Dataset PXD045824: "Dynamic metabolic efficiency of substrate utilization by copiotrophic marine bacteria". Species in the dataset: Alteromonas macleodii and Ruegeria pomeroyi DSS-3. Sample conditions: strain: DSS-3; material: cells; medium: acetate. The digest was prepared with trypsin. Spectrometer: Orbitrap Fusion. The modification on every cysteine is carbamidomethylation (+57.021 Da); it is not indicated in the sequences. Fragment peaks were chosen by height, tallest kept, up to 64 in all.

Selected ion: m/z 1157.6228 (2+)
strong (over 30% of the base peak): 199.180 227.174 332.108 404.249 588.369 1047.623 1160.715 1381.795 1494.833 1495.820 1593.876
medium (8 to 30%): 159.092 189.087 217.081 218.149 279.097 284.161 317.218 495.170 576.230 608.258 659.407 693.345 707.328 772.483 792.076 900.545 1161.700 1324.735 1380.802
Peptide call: IISEDYVNGYLFQLAALSVAK (prob. 0.99)
Chemical formula: C108H168N24O32
Calculated mass: 2313.2256 Da
Matched intensity: 71%
Bonds covered: 13 of 20
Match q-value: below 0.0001
Species: Ruegeria pomeroyi
Residues whose order the peaks leave open: S3-Y6, G9-Y10, A16-L17, A20-K21
Matched peaks: y(2)+ 218.149; y(3)+ 317.218; y(4)+ 404.249; y(6)+ 588.369; y(7)+ 659.407; y(8)+ 772.483; y(9)+ 900.545; y(10)+ 1047.623; y(11)+ 1160.715; y(13)+ 1380.802; y(14)+ 1494.833; y(15)+ 1593.876; b(2)+ 227.174; a(2)+ 199.180; internal SE-CO 189.087; internal SE 217.081; internal DY 279.097; internal SED 332.108; internal SEDY 495.170